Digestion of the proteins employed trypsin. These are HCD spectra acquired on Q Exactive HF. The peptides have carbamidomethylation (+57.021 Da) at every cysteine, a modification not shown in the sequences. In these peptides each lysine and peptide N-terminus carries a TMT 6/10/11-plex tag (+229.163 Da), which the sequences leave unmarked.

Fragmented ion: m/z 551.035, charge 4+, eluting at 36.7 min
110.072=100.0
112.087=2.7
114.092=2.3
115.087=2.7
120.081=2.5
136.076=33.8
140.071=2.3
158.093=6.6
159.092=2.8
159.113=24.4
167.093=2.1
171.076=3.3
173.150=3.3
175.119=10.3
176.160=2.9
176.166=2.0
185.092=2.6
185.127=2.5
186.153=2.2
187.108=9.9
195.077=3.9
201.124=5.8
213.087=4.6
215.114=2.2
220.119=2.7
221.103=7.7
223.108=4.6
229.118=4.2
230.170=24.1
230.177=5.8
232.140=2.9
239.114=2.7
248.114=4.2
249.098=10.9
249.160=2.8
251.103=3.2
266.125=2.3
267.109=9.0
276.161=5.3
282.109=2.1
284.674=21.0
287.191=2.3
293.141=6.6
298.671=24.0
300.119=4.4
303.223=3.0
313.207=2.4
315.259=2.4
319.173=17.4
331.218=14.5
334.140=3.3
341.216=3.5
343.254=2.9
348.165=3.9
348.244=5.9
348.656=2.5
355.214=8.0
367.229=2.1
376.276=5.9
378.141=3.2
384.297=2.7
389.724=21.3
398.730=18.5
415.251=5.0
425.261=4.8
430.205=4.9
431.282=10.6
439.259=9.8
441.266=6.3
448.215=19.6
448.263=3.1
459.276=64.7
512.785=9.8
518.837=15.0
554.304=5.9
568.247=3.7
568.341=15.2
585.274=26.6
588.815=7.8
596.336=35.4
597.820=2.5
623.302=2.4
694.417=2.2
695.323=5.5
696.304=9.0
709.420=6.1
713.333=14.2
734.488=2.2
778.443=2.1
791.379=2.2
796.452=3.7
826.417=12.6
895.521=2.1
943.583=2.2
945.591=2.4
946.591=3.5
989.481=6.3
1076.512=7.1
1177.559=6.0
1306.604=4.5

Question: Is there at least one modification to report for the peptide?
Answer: Modifications to report: none.

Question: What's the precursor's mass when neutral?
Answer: Applying (m/z − 1.00728) × 4 yields 2200.111 Da.

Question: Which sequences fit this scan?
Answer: TQHLSVETSYLQHESGR (almost certain)

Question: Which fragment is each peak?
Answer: 175.119 y1; 232.140 y2; 319.173 y3; 448.215 y4; 585.274 y5; 293.141 y5^2+; 713.333 y6; 826.417 y7; 989.481 y8; 1076.512 y9; 1177.559 y10; 1306.604 y11; 331.218 b1; 459.276 b2; 596.336 b3; 298.671 b3^2+; 709.420 b4; 355.214 b4^2+; 796.452 b5; 398.730 b5^2+; 895.521 b6; 448.263 b6^2+; 512.785 b7^2+; 158.093 y1-17; 215.114 y2-17; 430.205 y4-18; 568.247 y5-17; 695.323 y6-18; 696.304 y6-17; 348.165 y6-18^2+; 348.656 y6-17^2+; 441.266 b2-18; 778.443 b5-18; 389.724 b5-18^2+; 439.259 b6-18^2+; 554.304 b8-18^2+; 597.820 b9-18^2+; 303.223 a1; 431.282 a2; 568.341 a3; 159.113 int(SV-28); 187.108 int(SV); 201.124 int(LS); 223.108 int(SY-28); 229.118 int(VE); 239.114 int(HE-28); 249.098 int(HE-18); 251.103 int(SY); 266.125 int(QH); 267.109 int(HE); 110.072 H immonium; 112.087 R-17 immonium; 136.076 Y immonium; 230.170 cleaved tag

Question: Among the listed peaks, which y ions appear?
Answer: y1, y2, y3, y4, y5, y6, y7, y8, y9, y10 and y11.

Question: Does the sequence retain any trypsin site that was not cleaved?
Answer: Zero missed sites.